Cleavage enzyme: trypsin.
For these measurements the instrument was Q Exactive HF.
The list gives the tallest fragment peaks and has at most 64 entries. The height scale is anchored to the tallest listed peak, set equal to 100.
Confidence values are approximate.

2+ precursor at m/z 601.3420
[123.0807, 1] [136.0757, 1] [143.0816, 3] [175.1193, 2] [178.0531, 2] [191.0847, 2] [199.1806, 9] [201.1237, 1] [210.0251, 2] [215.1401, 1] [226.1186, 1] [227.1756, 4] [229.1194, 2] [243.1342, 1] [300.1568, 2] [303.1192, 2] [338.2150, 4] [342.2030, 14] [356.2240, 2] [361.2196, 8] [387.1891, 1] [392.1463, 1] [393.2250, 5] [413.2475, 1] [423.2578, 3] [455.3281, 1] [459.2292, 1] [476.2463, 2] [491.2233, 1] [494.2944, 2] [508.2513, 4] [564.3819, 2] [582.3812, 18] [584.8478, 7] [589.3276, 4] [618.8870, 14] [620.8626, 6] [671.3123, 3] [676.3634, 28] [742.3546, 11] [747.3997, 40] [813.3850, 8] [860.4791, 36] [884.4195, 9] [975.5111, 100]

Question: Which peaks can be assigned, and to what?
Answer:
175.1193 y1
199.1806 a2
201.1237 internal SL
227.1756 b2
229.1194 internal LD
300.1568 internal DLA
342.2030 b3
361.2196 y3
387.1891 internal DLAS
476.2463 y4
589.3276 y5
676.3634 y6
747.3997 y7
860.4791 y8
975.5111 y9

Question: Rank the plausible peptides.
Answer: LLDLASLDSVR
Confidence: firm

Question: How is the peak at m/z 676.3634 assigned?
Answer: What appears at m/z 676.3634 is y6, namely the last 6 residues (SLDSVR), charge 1+.

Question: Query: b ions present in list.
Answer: b2 and b3.

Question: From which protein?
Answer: Uncharacterized protein (CHLRE_11g480650v5, A0A2K3D8N5), residues 106 to 116.